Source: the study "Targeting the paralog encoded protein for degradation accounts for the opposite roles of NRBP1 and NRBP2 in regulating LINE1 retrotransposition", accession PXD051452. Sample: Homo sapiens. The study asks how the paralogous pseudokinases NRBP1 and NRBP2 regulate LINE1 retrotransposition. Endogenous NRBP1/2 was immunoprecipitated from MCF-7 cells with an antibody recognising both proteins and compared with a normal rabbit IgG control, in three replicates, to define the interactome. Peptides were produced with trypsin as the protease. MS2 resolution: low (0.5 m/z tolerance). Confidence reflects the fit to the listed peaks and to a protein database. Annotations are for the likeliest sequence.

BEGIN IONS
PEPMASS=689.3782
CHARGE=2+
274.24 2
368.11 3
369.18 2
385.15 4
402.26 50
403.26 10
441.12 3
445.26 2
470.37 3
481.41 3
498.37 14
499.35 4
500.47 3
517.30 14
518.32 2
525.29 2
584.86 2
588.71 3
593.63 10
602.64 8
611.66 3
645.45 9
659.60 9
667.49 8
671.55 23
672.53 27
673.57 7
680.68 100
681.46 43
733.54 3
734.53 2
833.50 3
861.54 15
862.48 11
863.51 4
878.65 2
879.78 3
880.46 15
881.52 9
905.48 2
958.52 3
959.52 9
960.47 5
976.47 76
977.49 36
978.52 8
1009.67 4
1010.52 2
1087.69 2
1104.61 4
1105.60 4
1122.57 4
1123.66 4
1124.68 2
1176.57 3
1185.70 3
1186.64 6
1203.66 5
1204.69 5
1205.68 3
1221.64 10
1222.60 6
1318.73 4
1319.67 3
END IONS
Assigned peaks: 274.24 y2 +VR | 402.26 y3 +K | 517.30 y4 +D | 880.46 y7 +FSE | 1122.57 y9 +IE | 1221.64 y10 +V | 498.37 b4 | 645.45 b5 +F | 861.54 b7 +SE | 976.47 b8 +D | 481.41 b4-NH3 | 958.52 b8-H2O | 959.52 b8-NH3 | 1185.70 b10-H2O | 1186.64 b10-NH3 | 470.37 a4 | 833.50 a7 | 680.68 prec-H2O++ | 403.26 y3 M+1 | 518.32 y4 M+1 | 881.52 y7 M+1 | 960.47 b8-NH3 M+1 | 977.49 b8 M+1 | 1123.66 y9 M+1 | 1222.60 y10 M+1
Peptide: RVIEFSEDKVR (99%)
Modifications: none
Chemical formula: C60H100N18O19
Mass error: +0.5 ppm
Cleavages seen: 7 of 10
Stretches of unproven order: I3-E4, S6-E7, V10-R11